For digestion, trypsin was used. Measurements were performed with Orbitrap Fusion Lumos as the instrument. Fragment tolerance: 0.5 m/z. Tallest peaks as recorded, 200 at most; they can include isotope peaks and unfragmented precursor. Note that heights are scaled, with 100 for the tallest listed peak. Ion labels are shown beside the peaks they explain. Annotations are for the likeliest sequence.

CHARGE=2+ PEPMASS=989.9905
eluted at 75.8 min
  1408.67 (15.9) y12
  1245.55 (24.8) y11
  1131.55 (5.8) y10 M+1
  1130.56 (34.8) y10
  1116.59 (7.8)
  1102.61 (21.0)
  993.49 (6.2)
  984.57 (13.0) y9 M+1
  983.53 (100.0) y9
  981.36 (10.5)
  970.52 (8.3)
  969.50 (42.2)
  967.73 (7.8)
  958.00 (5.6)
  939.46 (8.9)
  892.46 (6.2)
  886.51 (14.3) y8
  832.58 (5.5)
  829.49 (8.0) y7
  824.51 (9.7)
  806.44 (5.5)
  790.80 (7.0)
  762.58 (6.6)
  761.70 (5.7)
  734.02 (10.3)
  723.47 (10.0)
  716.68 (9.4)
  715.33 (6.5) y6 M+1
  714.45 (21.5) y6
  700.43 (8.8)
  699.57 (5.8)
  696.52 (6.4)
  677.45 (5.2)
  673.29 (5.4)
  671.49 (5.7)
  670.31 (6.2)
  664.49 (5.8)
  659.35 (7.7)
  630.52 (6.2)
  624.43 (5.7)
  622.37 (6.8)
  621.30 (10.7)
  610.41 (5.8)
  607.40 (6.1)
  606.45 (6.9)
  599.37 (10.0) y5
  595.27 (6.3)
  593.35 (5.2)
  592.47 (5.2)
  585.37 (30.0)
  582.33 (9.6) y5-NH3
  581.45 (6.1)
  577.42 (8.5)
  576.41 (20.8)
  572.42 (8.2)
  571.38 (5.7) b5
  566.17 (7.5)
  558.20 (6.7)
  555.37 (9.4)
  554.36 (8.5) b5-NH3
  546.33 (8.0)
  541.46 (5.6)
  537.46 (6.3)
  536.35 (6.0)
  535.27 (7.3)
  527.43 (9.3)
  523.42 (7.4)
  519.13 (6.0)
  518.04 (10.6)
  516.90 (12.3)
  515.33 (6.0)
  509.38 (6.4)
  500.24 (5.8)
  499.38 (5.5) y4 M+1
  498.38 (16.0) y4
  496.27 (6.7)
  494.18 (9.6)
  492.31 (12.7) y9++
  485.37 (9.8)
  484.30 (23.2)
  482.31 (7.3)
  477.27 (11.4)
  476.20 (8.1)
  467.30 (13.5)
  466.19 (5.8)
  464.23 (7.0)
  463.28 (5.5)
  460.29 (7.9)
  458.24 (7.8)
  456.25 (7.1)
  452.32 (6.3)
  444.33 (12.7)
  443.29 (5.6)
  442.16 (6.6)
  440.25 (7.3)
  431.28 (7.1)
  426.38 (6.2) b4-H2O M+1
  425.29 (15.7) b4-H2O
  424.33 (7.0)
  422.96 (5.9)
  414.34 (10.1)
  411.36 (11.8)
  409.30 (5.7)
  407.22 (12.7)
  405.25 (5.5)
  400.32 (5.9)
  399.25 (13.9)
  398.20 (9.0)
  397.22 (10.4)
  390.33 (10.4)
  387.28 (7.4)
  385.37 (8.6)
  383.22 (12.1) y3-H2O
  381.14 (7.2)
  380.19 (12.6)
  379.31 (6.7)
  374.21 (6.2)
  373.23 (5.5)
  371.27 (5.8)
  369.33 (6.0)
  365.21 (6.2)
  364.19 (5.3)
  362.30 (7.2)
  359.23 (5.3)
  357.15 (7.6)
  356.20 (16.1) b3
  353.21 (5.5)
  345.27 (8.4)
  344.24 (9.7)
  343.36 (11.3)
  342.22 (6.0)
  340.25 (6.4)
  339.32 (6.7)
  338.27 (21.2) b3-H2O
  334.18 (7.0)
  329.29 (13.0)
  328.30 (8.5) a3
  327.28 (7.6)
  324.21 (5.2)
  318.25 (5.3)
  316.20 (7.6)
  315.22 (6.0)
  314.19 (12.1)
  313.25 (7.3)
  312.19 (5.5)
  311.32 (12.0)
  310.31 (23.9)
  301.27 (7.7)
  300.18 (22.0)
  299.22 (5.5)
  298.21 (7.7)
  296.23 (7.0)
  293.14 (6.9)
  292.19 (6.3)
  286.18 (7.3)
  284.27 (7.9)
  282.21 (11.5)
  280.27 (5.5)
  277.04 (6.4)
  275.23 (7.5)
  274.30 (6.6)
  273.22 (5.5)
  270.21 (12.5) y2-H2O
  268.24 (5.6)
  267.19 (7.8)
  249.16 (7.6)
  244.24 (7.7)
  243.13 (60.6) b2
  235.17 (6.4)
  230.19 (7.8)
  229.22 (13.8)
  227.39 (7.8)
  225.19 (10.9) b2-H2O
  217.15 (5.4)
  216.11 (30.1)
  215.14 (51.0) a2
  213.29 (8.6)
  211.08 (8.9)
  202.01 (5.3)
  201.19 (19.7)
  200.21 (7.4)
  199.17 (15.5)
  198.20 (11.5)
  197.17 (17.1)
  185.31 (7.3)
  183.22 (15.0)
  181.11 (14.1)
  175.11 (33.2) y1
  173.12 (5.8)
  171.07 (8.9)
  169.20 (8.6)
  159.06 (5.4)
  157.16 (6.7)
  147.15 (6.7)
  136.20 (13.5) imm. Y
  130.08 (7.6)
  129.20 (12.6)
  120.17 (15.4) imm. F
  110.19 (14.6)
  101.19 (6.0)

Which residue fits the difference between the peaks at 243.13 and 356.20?
Measured gap 113.07 versus residue mass 113.08: a match to leucine or isoleucine (L/I).

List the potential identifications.
ELLSQYDFPGDDTPIIR (0.99)

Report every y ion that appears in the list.
y1, y4, y5, y6, y7, y8, y9, y10, y11 and y12.